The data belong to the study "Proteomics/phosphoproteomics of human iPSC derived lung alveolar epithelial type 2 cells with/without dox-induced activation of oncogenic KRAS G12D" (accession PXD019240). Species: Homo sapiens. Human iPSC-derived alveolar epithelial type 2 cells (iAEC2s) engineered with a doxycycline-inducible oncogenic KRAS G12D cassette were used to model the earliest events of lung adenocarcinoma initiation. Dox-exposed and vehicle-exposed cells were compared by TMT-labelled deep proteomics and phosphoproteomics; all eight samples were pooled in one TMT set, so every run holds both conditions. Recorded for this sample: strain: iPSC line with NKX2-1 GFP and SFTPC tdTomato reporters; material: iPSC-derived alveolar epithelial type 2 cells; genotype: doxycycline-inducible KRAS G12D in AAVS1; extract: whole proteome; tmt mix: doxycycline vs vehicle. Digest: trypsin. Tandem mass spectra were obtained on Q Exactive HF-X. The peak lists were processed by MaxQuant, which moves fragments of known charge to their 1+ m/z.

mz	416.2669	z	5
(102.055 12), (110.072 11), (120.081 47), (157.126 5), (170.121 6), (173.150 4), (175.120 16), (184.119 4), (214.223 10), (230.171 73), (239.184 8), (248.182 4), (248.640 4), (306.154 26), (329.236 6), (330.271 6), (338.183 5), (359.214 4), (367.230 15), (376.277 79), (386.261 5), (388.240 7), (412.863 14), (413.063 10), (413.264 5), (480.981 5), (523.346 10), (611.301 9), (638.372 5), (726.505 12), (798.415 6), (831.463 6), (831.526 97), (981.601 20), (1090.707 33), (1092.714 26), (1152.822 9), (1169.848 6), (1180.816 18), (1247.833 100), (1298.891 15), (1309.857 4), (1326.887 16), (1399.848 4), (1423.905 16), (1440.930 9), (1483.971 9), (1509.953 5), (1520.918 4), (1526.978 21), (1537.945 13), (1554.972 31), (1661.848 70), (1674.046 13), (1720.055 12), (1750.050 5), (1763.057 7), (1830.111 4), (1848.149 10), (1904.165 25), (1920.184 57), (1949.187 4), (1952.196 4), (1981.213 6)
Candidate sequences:
- [TMT6plex]-RK[TMT6plex]PK[TMT6plex]ENNFK[TMT6plex] (confident)
Mods: a TMT 6/10/11-plex tag on the N-terminus, a TMT 6/10/11-plex tag on K2, a TMT 6/10/11-plex tag on K4 and a TMT 6/10/11-plex tag on K9
Elemental formula: C83[13C]16H165N21[15N]4O22
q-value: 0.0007
Protein match: RNA helicase aquarius (AQR, O60306)
Residues whose order the peaks leave open: R1-E5
Matched peaks:
E immonium	102.055
F immonium	120.081
whole tag	230.171
y1	376.277
precursor-NH3 5+	412.863
precursor-NH3 5+ 13C	413.063
precursor-NH3 5+ 13C2	413.264
b6 3+	480.981
y2	523.346
b2-NH3	726.505
b4-NH3	1180.816
a5	1298.891
b5-NH3	1309.857
b5	1326.887
b6-NH3	1423.905
b6	1440.930
a7	1526.978
b7-NH3	1537.945
b7	1554.972
y8-H2O	1674.046